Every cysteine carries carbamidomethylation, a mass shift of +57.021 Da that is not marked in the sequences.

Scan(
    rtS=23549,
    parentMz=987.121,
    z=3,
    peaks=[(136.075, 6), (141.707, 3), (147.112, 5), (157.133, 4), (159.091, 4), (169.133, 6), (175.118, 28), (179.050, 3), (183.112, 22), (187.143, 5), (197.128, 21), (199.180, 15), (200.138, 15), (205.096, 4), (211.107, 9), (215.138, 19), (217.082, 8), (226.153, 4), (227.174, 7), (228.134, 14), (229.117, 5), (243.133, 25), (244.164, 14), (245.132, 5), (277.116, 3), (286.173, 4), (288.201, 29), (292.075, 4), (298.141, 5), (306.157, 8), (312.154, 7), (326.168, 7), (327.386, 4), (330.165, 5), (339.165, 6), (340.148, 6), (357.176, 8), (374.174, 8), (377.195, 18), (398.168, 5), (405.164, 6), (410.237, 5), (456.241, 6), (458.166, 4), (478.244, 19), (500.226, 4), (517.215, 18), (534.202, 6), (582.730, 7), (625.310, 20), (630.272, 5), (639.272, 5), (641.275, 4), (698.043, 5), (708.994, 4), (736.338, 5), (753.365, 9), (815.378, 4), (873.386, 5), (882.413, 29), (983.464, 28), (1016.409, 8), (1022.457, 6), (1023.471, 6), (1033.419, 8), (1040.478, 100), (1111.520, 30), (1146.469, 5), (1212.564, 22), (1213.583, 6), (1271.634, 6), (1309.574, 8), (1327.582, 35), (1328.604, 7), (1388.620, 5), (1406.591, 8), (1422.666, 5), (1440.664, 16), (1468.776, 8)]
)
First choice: QVEVDSSQCMLEILDTAGTEQFTAMR
Assignment confidence: near certain, 99%
Mods: only the fixed ones | Monoisotopic mass: 2958.3409 Da | Bonds covered: 19 of 25 | From protein: small monomeric GTPase (TRIADDRAFT_55369, B3RUQ0) | Precursor neutral mass: 2958.341 Da | Order not fixed by the main ion series: Q1-V2, D5-Q8, M10-E12
Ion assignments: y1 (175.118) | int IL-CO (199.180) | a2 (200.138) | b2-NH3 (211.107) | int LE-CO (215.138) | int DT (217.082) | int IL (227.174) | b2 (228.134) | int VE (229.117) | int LE (243.133) | int ML (245.132) | int CM (292.075) | y2 (306.157) | int LDT-H2O (312.154) | int LDT (330.165) | b3-H2O (339.165) | b3-NH3 (340.148) | b3 (357.176) | int MLE (374.174) | y3 (377.195) | int CML (405.164) | b4 (456.241) | y4 (478.244) | int CMLE (534.202) | y5 (625.310) | b6-NH3 (641.275) | y6-NH3 (736.338) | y6 (753.365) | b8 (873.386) | y7 (882.413) | y8 (983.464) | b9-NH3 (1016.409) | y9-H2O (1022.457) | y9-NH3 (1023.471) | b9 (1033.419) | y9 (1040.478) | y10 (1111.520) | b10-H2O (1146.469) | y11 (1212.564) | y12-H2O (1309.574) | y12 (1327.582) | b12 (1406.591) | y13-H2O (1422.666) | y13 (1440.664)

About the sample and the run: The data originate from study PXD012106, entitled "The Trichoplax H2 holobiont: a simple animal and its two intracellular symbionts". The sample is from Trichoplax sp. H2. Conditions of this sample: material: whole animals. Digest: trypsin. The mass spectrometer used was Q Exactive, with HCD as the fragmentation method.